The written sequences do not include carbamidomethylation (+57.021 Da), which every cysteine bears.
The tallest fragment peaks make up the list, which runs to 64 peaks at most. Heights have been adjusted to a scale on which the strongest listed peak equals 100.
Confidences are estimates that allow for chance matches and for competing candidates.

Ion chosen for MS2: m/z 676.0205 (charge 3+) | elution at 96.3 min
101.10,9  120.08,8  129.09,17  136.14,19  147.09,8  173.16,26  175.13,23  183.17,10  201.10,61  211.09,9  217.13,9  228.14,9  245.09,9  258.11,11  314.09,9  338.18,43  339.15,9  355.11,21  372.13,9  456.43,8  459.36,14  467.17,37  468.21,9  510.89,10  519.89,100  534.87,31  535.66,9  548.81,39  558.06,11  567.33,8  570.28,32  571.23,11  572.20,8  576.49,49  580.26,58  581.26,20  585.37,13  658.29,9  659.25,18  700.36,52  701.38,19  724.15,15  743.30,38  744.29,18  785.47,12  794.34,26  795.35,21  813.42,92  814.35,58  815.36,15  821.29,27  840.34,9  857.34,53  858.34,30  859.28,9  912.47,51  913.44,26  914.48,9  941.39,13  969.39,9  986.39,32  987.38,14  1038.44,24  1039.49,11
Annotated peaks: 175.13 (y1); 338.18 (y2); 467.17 (y3); 580.26 (y4); 743.30 (y5); 372.13 (y5++); 857.34 (y6); 986.39 (y7); 558.06 (y8++); 355.11 (b3); 700.36 (b6); 813.42 (b7); 912.47 (b8); 724.15 (b12++); 840.34 (y6-NH3); 969.39 (y7-NH3); 567.33 (b5-H2O); 576.49 (b10-H2O++); 101.10 (a1); 785.47 (a7); 585.37 (b5 or b10++); 136.14 (Y immonium); 468.21 (y3 iso1); 581.26 (y4 iso1); 701.38 (b6 iso1); 744.29 (y5 iso1); 814.35 (b7 iso1); 858.34 (y6 iso1); 913.44 (b8 iso1); 987.38 (y7 iso1)
What it could be:
- KLITEDLVQENYLEYR [secure]
Modifications: none
Elemental formula: C91H144N22O30
Theoretical neutral mass: 2025.0419 Da
Bond coverage: 11 of 15
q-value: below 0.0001
Organism: Mus musculus
Measured neutral mass: 2025.040 Da

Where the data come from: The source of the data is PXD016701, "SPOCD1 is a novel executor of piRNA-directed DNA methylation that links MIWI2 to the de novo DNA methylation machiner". In terms of species, the sample is from Mus musculus. The study asks how the piRNA-guided protein MIWI2 directs de novo DNA methylation of young transposable elements in male foetal germ cells. Anti-HA affinity purifications from foetal testes of mice carrying HA-tagged SPOCD1 were compared with the same purification from wild-type testes to find SPOCD1-associated proteins, with lysates treated with benzonase. Sample details: material: foetal testis; time: embryonic day 16.5; genotype: Spocd1 HA-tagged (Spocd1HA/+); treatment: benzonase; extract: anti-HA immunoprecipitation. The digest was prepared with trypsin. Instrument and fragmentation method: Orbitrap Fusion Lumos, HCD. MS2 resolution: low (0.5 m/z tolerance).